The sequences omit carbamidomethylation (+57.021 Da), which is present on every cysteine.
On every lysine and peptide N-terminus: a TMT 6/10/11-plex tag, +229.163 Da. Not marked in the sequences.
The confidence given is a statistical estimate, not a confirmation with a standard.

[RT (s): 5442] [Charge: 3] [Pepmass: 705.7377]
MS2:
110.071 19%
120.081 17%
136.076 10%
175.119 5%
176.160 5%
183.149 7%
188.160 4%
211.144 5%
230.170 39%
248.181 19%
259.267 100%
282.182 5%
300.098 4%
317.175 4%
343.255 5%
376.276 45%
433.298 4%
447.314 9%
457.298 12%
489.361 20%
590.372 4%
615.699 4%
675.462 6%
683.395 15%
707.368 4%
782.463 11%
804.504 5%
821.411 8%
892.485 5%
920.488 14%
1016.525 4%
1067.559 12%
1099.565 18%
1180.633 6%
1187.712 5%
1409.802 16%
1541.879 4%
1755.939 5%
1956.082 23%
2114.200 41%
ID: VQPEVW(ox)DVLESVIK
Estimated probability: 0.75
Lower-ranked matches: something else 0.25
Interpreted peaks: y1 376.28, y2 489.36, y4 675.46, y5 804.50, b2 457.30, b4 683.40, b5 782.46, b7 1099.57, b8-H2O 1180.63, tag ion 230.17

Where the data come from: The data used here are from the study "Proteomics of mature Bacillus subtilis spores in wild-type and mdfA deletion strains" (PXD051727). Species of origin: Bacillus subtilis PY79. Sample conditions: strain: PY79; material: mature spores; extract: high pH reversed-phase peptide fraction; fraction: 5. Cleaved with trypsin. Instrument for these spectra: Orbitrap Fusion.